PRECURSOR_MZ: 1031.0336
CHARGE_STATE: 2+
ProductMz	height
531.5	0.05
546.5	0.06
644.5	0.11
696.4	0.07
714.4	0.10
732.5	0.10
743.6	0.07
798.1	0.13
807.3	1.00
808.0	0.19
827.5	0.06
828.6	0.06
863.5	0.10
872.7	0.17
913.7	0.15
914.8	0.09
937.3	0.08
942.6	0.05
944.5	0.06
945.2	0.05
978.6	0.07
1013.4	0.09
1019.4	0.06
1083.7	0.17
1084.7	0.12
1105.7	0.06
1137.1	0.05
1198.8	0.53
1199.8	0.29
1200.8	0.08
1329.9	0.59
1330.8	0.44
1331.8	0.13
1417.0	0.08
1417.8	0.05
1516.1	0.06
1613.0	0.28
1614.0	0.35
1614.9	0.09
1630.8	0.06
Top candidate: STEMPSVMN[+0.9840]GLGIVIVSTPK [0.99]
Calculated monoisotopic mass: 2060.0534 Da
Intensity explained: 75%
Bond coverage: 11 of 19
Ions assigned:
531.5 → y_5
546.5 → b_5
644.5 → y_6
714.4 → b_7-H2O
732.5 → b_7
743.6 → y_7
798.1 → y_16-H2O++
807.3 → y_16++
863.5 → b_8
872.7 → y_17++
913.7 → y_9
914.8 → y_9 M+1
937.3 → y_18++
978.6 → b_9
1083.7 → y_11
1084.7 → y_11 M+1
1198.8 → y_12
1199.8 → y_12 M+1
1329.9 → y_13
1330.8 → y_13 M+1
1417.8 → b_14
1516.1 → y_15
1613.0 → y_16

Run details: The study covers Bathymodiolus thermophilus and Bathymodiolus azoricus. The sample: material: gill tissue. Cleavage enzyme: trypsin. Expect fragment mass errors of up to 0.5 m/z.